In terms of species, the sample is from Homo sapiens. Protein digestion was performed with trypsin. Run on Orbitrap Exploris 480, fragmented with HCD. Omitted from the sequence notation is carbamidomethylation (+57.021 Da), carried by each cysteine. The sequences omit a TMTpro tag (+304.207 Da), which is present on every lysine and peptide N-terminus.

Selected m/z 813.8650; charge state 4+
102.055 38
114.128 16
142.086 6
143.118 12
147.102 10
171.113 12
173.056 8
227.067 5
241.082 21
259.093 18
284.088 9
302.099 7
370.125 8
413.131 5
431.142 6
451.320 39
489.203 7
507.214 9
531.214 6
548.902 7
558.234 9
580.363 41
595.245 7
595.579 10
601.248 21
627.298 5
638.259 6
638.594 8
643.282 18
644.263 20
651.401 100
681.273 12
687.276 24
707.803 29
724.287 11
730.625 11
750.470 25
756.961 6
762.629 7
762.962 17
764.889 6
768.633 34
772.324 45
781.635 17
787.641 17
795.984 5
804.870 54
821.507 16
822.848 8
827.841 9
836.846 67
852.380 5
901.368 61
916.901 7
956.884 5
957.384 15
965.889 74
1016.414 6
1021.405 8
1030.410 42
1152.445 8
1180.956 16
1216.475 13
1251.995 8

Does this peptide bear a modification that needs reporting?
Yes, as follows: phosphorylation on Y6.

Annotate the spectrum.
- y1, 451.320
- y2, 580.363
- y3, 651.401
- y4, 750.470
- y5, 821.507
- b7++, 643.282
- b8++, 707.803
- b9++, 772.324
- b10++, 836.846
- b10+++, 558.234
- b11++, 901.368
- b11+++, 601.248
- b12++, 965.889
- b12+++, 644.263
- b13++, 1030.410
- b13+++, 687.276
- b15++, 1152.445
- b15+++, 768.633
- b16++, 1180.956
- b16+++, 787.641
- b17++, 1216.475
- b18++, 1251.995
- b10-H2O++, 827.841
- b12-H2O++, 956.884
- b12-NH3++, 957.384
- b13-H2O++, 1021.405
- internal-AV-CO, 143.118
- internal-AV, 171.113
- internal-DG, 173.056
- internal-EE-H2O, 241.082
- internal-EE, 259.093
- internal-EDG-H2O, 284.088
- internal-EDG, 302.099
- internal-EEDG, 431.142
- imm E, 102.055

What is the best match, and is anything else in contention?
GREEHY(ph)EEEEEEEEDGAAVAEK
ID confidence: 0.99
Other contenders: none found

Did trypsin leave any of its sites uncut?
The count is 1, after R2.

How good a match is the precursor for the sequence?
Theoretical m/z 813.8642; mass error +1.0 ppm.

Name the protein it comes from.
Golgi integral membrane protein 4 (GOLIM4, O00461), residues 668 to 689.